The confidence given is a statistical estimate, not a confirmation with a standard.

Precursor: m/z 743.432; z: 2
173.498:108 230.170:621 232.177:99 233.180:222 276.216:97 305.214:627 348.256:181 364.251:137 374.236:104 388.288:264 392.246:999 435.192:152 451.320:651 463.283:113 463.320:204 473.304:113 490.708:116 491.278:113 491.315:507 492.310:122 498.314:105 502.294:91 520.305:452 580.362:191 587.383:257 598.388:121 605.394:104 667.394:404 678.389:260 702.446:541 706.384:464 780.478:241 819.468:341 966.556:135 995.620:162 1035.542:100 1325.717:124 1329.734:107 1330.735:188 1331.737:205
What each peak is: {"451.320": "y1", "580.362": "y2", "667.394": "y3", "780.478": "y4", "966.556": "y5", "392.246": "b1", "520.305": "b2", "706.384": "b3", "819.468": "b4", "1035.542": "b6", "502.294": "b2-H2O", "364.251": "a1", "492.310": "a2", "678.389": "a3", "305.214": "whole tag"}
Proposed peptide: (tmtpro)-SQWLSEK(tmtpro) [99%]
Formula: C55[13C]14H110N12[15N]4O19
Calculated mass: 1484.8484 Da
Share of listed intensity explained: 51%
Cleavages seen: 6 of 6
Stretches of unproven order: none

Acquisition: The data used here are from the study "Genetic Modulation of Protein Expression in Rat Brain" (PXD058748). Organism of origin: Rattus norvegicus. Experimental condition: material: whole brain. Proteins were proteolysed with trypsin. Instrument = Orbitrap Fusion; fragmentation = HCD.